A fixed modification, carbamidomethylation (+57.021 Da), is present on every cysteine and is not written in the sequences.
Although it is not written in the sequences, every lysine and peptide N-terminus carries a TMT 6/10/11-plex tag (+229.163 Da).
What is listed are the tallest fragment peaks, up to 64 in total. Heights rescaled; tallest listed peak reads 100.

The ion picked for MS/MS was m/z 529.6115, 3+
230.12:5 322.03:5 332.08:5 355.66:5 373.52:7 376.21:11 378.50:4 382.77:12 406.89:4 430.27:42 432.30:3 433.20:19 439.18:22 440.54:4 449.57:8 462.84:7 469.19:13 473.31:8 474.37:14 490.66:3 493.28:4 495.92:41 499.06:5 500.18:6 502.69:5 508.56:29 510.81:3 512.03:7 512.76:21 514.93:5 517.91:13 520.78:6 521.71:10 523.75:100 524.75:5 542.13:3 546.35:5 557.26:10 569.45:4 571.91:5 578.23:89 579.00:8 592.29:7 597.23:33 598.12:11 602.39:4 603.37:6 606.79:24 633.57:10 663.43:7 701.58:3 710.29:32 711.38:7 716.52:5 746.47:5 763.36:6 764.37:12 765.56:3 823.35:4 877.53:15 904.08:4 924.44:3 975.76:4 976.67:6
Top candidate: ASFQTLIQM(ox)M(ox)R
Conf.: very high
Other possibilities: none close
Modified residues: oxidation on M9 and oxidation on M10
Molecular formula: C65[13C]4H116N17[15N]O20S2
Monoisotopic mass: 1585.8159 Da
Error: -2.0 ppm
Matched intensity: 49%
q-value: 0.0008
Source protein: Inositol 1,4,5-trisphosphate-gated calcium channel ITPR1 (ITPR1, Q14643)
Residues: 1359-1369
Organism: Homo sapiens
Order not fixed by the main ion series: A1-Q4, M10-R11
Peak identities:
230.12 5 ?
322.03 5 ?
332.08 5 ?
355.66 5 y5++
373.52 7 ?
376.21 11 ?
378.50 4 ?
382.77 12 b5++
406.89 4 ?
430.27 42 b6-H2O++
432.30 3 ?
433.20 19 ?
439.18 22 b6++
440.54 4 ?
449.57 8 ?
462.84 7 y7++
469.19 13 y3+
473.31 8 ?
474.37 14 ?
490.66 3 ?
493.28 4 ?
495.92 41 b7++
499.06 5 ?
500.18 6 ?
502.69 5 ?
508.56 29 ?
510.81 3 ?
512.03 7 ?
512.76 21 ?
514.93 5 ?
517.91 13 y8-H2O++
520.78 6 ?
521.71 10 ?
523.75 100 precursor-H2O+++
524.75 5 ?
542.13 3 ?
546.35 5 ?
557.26 10 ?
569.45 4 ?
571.91 5 ?
578.23 89 ?
579.00 8 ?
592.29 7 ?
597.23 33 y4+
598.12 11 y4+ M+1
602.39 4 ?
603.37 6 ?
606.79 24 ?
633.57 10 b9++
663.43 7 b4+
701.58 3 ?
710.29 32 y5+
711.38 7 y5+ M+1
716.52 5 ?
746.47 5 ?
763.36 6 ?
764.37 12 b5+
765.56 3 b5+ M+1
823.35 4 y6+
877.53 15 b6+
904.08 4 ?
924.44 3 y7+
975.76 4 ?
976.67 6 ?

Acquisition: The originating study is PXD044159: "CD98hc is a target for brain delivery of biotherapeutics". Source species: Homo sapiens. enzyme=trypsin. Precursors were fragmented using CID; instrument: Orbitrap Fusion. Fragments were measured at unit resolution, so match them within 0.5 m/z.